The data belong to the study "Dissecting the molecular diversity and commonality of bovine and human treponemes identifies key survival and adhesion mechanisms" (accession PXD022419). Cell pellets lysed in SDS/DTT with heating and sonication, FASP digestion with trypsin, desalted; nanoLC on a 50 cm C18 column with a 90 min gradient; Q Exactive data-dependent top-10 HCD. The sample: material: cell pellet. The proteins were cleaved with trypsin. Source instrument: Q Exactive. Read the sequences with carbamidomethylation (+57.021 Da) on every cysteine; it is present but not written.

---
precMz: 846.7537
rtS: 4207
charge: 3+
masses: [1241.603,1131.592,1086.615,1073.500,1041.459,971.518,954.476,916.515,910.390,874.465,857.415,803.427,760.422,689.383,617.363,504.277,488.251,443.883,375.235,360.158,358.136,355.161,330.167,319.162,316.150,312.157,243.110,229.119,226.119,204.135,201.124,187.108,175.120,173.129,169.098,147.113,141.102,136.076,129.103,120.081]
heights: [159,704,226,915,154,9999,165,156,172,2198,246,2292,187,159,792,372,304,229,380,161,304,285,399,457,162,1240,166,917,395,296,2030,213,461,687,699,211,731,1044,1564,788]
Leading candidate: DLTVNQDYMDLVNTGVAELKDGK (90%)
Modifications: none; Chemical formula: C108H176N28O40S; Error: +2.9 ppm; Backbone bonds with an ion: 9 of 22; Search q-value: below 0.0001; Measured neutral mass: 2537.239 Da; Order not shown by the fragments: D1-L2, V4-V12, N13-T14, G15-V16, E18-K20
Peaks accounted for: 129.103 y1-H2O+ | 136.076 Y immonium | 147.113 y1+ | 187.108 y2-NH3+ | 201.124 a2+ | 204.135 y2+ | 229.119 b2+ | 312.157 b3-H2O+ | 319.162 y3+ | 330.167 b3+ | 358.136 NQD internal | 360.158 MDL internal | 689.383 y6+ | 760.422 y7+ | 916.515 y9+ | 1131.592 y11+